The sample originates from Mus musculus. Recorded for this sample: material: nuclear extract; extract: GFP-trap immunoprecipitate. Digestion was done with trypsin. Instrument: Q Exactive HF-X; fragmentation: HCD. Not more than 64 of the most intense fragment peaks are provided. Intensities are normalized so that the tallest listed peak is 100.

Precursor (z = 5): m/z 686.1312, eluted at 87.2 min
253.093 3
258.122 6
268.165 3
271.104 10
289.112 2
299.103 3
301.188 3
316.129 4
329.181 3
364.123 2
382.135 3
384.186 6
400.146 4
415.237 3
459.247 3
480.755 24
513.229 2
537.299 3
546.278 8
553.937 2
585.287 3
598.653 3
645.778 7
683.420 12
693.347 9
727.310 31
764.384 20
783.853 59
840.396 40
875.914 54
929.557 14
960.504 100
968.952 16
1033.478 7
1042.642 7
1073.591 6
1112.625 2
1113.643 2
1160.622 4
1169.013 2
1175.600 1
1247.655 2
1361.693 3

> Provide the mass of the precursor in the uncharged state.
It is 3425.620 Da, since (m/z − 1.00728) × 5 gives that value.

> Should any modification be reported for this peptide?
Modifications to report: none.

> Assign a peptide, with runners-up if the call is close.
REEMTDDRAWYLIAWENSSIPVAFSHFR
Match confidence: almost certain

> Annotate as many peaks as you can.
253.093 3 unassigned
258.122 6 internal AW
268.165 3 internal PVA
271.104 10 internal NSS-H2O
289.112 2 internal NSS
299.103 3 unassigned
301.188 3 unassigned
316.129 4 internal WE
329.181 3 unassigned
364.123 2 unassigned
382.135 3 unassigned
384.186 6 unassigned
400.146 4 unassigned
415.237 3 unassigned
459.247 3 y3
480.755 24 y8^2+
513.229 2 unassigned
537.299 3 y9^2+
546.278 8 y4
553.937 2 unassigned
585.287 3 unassigned
598.653 3 unassigned
645.778 7 b10^2+
683.420 12 unassigned
693.347 9 y5
727.310 31 b11^2+
764.384 20 y6
783.853 59 b12^2+
840.396 40 b13^2+
875.914 54 b14^2+
929.557 14 unassigned
960.504 100 y8
968.952 16 b15^2+
1033.478 7 b16^2+
1042.642 7 unassigned
1073.591 6 y9
1112.625 2 unassigned
1113.643 2 unassigned
1160.622 4 y10
1169.013 2 b19-NH3^2+
1175.600 1 unassigned
1247.655 2 y11
1361.693 3 y12

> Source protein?
N-alpha-acetyltransferase 40 (Naa40, Q8VE10), residues 98 to 125.

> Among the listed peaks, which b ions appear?
b10, b11, b12, b13, b14, b15 and b16.

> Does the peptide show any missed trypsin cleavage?
Missed cleavage count: 2; located after R1 and R8.